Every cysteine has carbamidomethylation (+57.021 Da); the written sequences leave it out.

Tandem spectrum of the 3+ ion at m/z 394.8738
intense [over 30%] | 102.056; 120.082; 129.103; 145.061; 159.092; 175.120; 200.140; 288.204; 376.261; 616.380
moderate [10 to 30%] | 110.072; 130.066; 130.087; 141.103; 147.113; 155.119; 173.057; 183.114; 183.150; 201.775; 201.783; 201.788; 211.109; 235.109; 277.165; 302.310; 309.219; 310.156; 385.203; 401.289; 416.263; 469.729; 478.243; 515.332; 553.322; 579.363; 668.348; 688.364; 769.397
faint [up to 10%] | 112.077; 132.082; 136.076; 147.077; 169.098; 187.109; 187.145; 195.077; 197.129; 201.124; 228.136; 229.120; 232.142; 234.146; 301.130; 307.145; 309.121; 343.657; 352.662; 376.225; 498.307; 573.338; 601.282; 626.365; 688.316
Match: NIWTDHQIR
Match confidence: 0.99
Alternatives: none
Calculated monoisotopic mass: 1181.5942 Da
Backbone bonds with an ion: 7 of 8
Taxon: Bos taurus
Precursor neutral mass: 1181.600 Da
Matched peaks:
* 110.072 = imm H
* 159.092 = imm W
* 175.120 = y1
* 200.140 = a2
* 211.109 = b2-17
* 228.136 = b2
* 277.165 = y4^2+
* 288.204 = y2
* 385.203 = y6^2+
* 416.263 = y3
* 469.729 = y7-17^2+
* 478.243 = y7^2+
* 553.322 = y4
* 668.348 = y5
* 769.397 = y6

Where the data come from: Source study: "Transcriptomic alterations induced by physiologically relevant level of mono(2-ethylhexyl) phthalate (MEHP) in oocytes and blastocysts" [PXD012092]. Sample organism: Bos taurus. Sample details: material: in vitro matured oocytes (pool of 200). Protease for the digest: trypsin. The instrument in this experiment was Q Exactive.